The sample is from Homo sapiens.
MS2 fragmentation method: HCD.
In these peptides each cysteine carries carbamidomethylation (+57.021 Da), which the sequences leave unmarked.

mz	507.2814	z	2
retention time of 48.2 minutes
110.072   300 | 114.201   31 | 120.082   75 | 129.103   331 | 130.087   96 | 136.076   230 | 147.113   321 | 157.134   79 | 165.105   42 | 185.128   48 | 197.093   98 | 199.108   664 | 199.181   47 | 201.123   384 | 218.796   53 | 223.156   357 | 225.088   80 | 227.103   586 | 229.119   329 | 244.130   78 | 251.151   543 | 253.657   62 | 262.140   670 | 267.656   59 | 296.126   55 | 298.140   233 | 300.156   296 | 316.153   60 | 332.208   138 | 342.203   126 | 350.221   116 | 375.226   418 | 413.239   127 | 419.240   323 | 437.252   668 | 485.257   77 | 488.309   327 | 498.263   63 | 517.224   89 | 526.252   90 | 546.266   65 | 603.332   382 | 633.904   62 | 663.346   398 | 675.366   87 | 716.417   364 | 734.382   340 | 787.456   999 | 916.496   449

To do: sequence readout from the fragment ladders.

Taking the precursor at m/z 507.2814 with its charge of 2+, we get a neutral mass of 1012.548 Da.

Start at 19.018 (water plus a proton) and follow the y series from the C-terminus:
y1 147.113: +128.095 = K
y2 262.140: +115.027 = D
y3 375.226: +113.086 = L/I
y4 488.309: +113.083 = L/I
y5 603.332: +115.023 = D
y6 716.417: +113.085 = L/I
y7 787.456: +71.039 = A
y8 916.496: +129.040 = E
Interval from the last y ion to the full peptide (MH+): 97.06 = P

b series (read from the N-terminus; start 1.007, a proton):
b2 227.103: +226.096 = a gap that may be E + P (this step gives no order)
b3 298.140: +71.037 = A
b5 526.252: +228.112 = a gap that may be D + L/I, or E + V, or M + P (this step gives no order)

The peptide in the match is PEALDLLDK, at 1012.544 Da by calculation. Caveat: nothing in these steps tells L from I.

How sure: very high
Peak identities:
y1	147.11
y2	262.14
y3	375.23
y4	488.31
y5	603.33
y6	716.42
y7	787.46
y8	916.50
b2	227.10
b3	298.14
b5	526.25
y1-H2O	129.10
y1-NH3	130.09
y2-H2O	244.13
a2	199.11
int(AL-CO)	157.13
int(AL)	185.13
int(LD-CO)	201.12
int(LD)	229.12
int(ALD)	300.16
int(LDL)	342.20
int(ALDL)	413.24